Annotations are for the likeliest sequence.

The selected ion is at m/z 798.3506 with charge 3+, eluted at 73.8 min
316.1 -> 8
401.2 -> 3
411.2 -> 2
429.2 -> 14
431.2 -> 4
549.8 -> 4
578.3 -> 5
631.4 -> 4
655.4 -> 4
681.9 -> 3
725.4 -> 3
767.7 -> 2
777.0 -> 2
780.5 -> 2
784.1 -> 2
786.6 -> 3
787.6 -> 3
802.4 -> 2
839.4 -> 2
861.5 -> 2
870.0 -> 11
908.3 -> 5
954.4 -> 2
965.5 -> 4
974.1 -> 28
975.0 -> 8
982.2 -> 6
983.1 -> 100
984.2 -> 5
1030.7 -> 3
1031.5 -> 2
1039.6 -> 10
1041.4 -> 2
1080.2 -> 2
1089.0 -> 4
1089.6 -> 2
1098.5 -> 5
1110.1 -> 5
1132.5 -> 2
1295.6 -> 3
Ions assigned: 431.2: y3+ | 578.3: y4+ | 725.4: y5+ | 839.4: y6+ | 954.4: y7+ | 1041.4: y8+ | 1098.5: y9+ | 549.8: y9++ | 631.4: y10++ | 681.9: y11++ | 870.0: y15++ | 983.1: y17++ | 1039.6: y18++ | 1089.0: y19++ | 316.1: b3+ | 429.2: b4+ | 655.4: b6+ | 802.4: b7+ | 1031.5: b10+ | 1132.5: b11+ | 1295.6: b12+ | 908.3: b17++ | 1110.1: b20++ | 974.1: y17-H2O++ | 401.2: a4+
Call: TDVLPEFGGDTYGSDNFM[Oxidation]QQR 0.99
PTMs: oxidation on M18
Elemental formula: C102H149N27O38S
Monoisotopic mass: 2392.0278 Da
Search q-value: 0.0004
Protein's organism: Escherichia coli

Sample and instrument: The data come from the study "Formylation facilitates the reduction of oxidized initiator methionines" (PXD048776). Species sampled: Escherichia coli. Sample details: method: C18 nanoLC, Orbitrap Fusion Lumos, positive mode, DDA CID. Proteolysis was carried out with trypsin. Fragmentation type: CID. Expect fragment mass errors of up to 0.5 m/z.